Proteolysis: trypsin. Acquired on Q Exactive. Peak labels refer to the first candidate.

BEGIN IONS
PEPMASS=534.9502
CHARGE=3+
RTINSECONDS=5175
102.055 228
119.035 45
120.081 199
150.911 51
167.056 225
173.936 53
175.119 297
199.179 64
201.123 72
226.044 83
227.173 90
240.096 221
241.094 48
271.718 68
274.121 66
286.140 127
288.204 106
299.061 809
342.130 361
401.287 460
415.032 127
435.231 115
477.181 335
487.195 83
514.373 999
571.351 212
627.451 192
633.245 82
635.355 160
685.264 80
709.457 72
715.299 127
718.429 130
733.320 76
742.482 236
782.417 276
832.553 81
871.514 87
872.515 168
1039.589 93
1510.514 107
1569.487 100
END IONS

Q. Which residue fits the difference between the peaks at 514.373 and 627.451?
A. The peaks are 113.078 apart, matching leucine or isoleucine (L/I) with residue mass 113.084.

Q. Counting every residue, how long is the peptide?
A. 13 residues long.

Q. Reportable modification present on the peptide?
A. None.

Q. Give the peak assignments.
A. 175.119 = y1 +R | 288.204 = y2 +L | 401.287 = y3 +L | 514.373 = y4 +L | 627.451 = y5 +I | 742.482 = y6 +D | 871.514 = y7 +E | 633.245 = b5 | 274.121 = b2-H2O | 715.299 = b6-NH3 | 342.130 = int. PDE | 685.264 = int. PDEVED | 102.055 = imm E

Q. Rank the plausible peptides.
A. QYPDEVEDILLLR [99%]

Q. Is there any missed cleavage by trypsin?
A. None present.

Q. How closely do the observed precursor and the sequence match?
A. Theoretical m/z 534.9506; mass error -0.8 ppm.